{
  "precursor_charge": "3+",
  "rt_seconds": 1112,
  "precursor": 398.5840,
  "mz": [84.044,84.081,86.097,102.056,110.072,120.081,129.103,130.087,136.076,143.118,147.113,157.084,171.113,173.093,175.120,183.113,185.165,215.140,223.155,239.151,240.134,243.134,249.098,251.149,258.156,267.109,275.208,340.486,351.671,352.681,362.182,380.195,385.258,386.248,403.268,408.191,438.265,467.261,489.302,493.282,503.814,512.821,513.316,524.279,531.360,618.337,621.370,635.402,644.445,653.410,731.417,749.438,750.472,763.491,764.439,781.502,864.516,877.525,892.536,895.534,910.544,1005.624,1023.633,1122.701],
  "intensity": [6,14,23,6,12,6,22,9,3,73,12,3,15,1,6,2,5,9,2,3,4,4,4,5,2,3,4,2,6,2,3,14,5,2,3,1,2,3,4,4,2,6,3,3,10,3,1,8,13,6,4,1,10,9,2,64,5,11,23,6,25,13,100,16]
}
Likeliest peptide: AVIEHLKQKK
Posterior probability: 0.99
PTMs: none
Chemical formula: C54H96N16O14
Monoisotopic mass: 1192.7292 Da
Source protein: Nucleosome-remodeling factor subunit BPTF (BPTF, Q12830)
Residues: 2672-2681
Species: Homo sapiens
Precursor neutral mass: 1192.730 Da
Order taken from the database: none
Peak labels:
* 84.044 = immonium E-18
* 84.081 = immonium K-17
* 86.097 = immonium L/I
* 102.056 = immonium E
* 110.072 = immonium H
* 129.103 = y1-18
* 130.087 = y1-17
* 143.118 = a2
* 147.113 = y1
* 171.113 = b2
* 215.140 = internal IE-28
* 223.155 = internal HL-28
* 243.134 = internal IE
* 249.098 = internal EH-18
* 251.149 = internal HL
* 267.109 = internal EH
* 275.208 = y2
* 362.182 = internal IEH-18
* 380.195 = internal IEH
* 385.258 = y3-18
* 403.268 = y3
* 531.360 = y4
* 644.445 = y5
* 781.502 = y6
* 892.536 = y7-18
* 910.544 = y7
* 1005.624 = y8-18
* 1023.633 = y8
* 1122.701 = y9

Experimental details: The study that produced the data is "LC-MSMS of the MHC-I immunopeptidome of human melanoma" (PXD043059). This one is from Homo sapiens. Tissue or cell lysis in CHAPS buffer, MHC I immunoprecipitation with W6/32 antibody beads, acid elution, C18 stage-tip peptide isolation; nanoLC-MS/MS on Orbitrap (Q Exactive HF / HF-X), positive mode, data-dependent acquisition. Sample conditions: extract: MHC class I immunoprecipitated peptides. Take into account that no protease digestion was applied to these peptides.